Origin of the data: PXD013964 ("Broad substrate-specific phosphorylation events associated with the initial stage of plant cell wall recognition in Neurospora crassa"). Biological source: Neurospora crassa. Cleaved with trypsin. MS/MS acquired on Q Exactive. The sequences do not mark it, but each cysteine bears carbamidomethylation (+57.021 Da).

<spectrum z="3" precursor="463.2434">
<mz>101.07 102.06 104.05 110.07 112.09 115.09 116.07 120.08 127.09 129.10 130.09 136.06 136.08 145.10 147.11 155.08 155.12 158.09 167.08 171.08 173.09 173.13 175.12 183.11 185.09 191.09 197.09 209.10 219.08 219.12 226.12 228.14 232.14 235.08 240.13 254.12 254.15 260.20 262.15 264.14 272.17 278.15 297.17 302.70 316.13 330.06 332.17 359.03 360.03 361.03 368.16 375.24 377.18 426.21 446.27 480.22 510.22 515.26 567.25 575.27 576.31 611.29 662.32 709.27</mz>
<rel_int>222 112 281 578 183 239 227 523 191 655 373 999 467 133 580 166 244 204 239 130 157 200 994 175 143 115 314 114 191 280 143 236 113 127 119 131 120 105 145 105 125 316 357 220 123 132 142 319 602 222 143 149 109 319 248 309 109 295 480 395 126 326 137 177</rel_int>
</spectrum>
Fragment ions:
y1	175.12
y5	575.27
Imm-Q	101.07
y1-NH3	158.09
Imm-R-NH3	112.09
b2-H2O	155.08
b2	173.09
y6	662.32
a2	145.10
b3-H2O	254.15
y3	377.18
Peptide candidates:
  ATVQVQVSPTSDR (90%)
Formula: C57H98N18O22; Error: -1.4 ppm; Matched intensity: 17%; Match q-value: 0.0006; From protein: Aconitate hydratase, mitochondrial (tca-3, Q7S4W0); Neutral mass: 1386.708 Da; Order taken from the database: A1-T2, V3-V7, P9-T10, S11-D12